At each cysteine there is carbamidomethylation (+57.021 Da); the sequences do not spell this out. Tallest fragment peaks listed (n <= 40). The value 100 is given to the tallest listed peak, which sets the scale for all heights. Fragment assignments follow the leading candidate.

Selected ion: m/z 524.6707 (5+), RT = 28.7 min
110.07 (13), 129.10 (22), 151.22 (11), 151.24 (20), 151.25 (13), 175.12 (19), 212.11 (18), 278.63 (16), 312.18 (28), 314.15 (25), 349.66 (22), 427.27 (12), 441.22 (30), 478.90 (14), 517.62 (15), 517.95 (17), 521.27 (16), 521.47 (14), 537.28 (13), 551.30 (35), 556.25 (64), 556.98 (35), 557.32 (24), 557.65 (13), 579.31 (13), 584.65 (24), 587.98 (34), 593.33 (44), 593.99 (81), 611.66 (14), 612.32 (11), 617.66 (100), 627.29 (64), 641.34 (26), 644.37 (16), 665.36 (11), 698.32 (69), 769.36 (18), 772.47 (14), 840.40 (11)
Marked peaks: 175.12 y1, 312.18 y2, 441.22 y3, 556.25 y4, 278.63 y4++, 627.29 y5, 314.15 y5++, 698.32 y6, 349.66 y6++, 769.36 y7, 840.40 y8, 478.90 y13+++, 644.37 b6, 772.47 b7, 593.33 b11++, 517.62 b14+++, 551.30 b15+++, 593.99 b16+++, 617.66 b17+++, 641.34 b18+++, 212.11 y3-H2O++, 427.27 b8-H2O++, 521.27 parent-NH3^5, 110.07 Imm-H, 517.95 b14+++ isotope, 521.47 parent-NH3^5 isotope
Suggested sequence: RISVTSKVQADIHDTQAAAADEHR
Conf.: almost certain, 99%
Alternative assignments: n/a
Mods: none; Molecular formula: C108H179N37O39; Precursor error: +0.4 ppm; Explained intensity: 76%; Backbone bonds with an ion: 13 of 23; Measured neutral mass: 2618.317 Da; Order not fixed by the main ion series: R1-S6, V8-D11, I12-D14

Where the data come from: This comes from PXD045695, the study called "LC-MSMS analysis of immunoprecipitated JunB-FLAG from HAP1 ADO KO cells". The sample was prepared from Homo sapiens. The sample: strain: HAP1; material: cells; genotype: ADO knockout, transfected with JUNB-FLAG plasmid; health: chronic myelogenous leukemia derived cell line; treatment: non-targeting control siRNA; dose: 25 nM siRNA; medium: IMDM; extract: JUNB-FLAG immunoprecipitation (Flag-Trap), Arg-C digest. Instrument = Orbitrap Eclipse; fragmentation = HCD.